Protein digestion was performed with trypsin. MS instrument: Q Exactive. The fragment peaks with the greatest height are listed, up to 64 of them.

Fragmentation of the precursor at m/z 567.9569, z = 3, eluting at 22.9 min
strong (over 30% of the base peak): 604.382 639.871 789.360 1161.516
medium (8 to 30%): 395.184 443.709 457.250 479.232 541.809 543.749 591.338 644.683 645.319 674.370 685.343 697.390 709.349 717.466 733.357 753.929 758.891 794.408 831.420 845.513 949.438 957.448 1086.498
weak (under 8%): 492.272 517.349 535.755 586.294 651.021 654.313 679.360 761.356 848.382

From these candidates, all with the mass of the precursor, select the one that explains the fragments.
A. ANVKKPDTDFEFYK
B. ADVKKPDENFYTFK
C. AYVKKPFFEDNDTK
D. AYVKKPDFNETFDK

A, sequence ANVKKPDTDFEFYK.

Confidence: 99%
Peak identities: y(3) 457.25, y(4) 586.29, y(5) 733.36, y(6) 848.38, y(7) 949.44, y(9) 1161.52, y(10)(2+) 645.32, y(11)(2+) 709.35, y(12)(2+) 758.89